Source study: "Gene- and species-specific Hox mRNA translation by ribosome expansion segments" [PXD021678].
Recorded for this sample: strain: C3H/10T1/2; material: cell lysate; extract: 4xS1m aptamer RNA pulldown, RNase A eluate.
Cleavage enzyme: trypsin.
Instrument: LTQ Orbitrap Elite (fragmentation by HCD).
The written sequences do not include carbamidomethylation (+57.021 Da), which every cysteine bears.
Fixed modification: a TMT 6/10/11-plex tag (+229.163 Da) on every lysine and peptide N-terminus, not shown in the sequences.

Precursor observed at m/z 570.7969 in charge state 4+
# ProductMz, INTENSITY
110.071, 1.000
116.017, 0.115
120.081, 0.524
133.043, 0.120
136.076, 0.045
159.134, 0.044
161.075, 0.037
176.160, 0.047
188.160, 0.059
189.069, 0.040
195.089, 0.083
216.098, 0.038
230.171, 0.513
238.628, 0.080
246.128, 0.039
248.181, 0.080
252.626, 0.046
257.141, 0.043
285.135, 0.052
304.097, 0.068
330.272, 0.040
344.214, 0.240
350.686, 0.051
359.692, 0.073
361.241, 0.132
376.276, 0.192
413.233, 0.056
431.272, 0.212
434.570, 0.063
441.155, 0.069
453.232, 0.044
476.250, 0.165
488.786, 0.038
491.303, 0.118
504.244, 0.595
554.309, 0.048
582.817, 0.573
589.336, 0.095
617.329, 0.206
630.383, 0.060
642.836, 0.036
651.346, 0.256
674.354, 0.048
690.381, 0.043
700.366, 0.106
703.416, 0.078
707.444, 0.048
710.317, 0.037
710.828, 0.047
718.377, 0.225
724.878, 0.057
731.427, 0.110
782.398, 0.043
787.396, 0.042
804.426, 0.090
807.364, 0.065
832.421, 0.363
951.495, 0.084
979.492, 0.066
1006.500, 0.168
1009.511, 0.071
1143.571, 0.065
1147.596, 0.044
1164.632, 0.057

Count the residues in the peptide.
The peptide is 15 residues long.

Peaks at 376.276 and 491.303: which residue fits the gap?
Observed difference: 115.027. Matching residue: aspartate (D). Residue mass: 115.027.

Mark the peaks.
{"immonium H": 110.071, "b2": 504.244, "y8++": 582.817, "immonium F": 120.081, "whole tag": 230.171, "b5": 832.421, "y9++": 651.346, "b1": 344.214, "b4": 718.377, "y5++": 431.272, "b3": 617.329, "y1": 376.276, "a2": 476.250, "immonium C(cam)": 133.043, "y2": 491.303, "y4-NH3": 731.427, "b4-H2O": 700.366, "a3": 589.336, "a5": 804.426, "a6": 951.495, "internal HG": 195.089, "internal HGMD": 441.155, "internal GMD": 304.097, "b6": 979.492, "y9+++": 434.570, "y3-NH3": 630.383, "y8": 1164.632, "y10++": 724.878, "internal FH": 285.135, "y7++": 554.309, "y8-NH3": 1147.596, "a4": 690.381, "internal FH-CO": 257.141, "internal GM": 189.069, "internal TN": 216.098, "y6++": 488.786, "b10++": 710.317, "internal GM-CO": 161.075, "y9-NH3++": 642.836}

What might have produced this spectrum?
1) NCLTNFHGMDLTRDK (almost certain, 99%)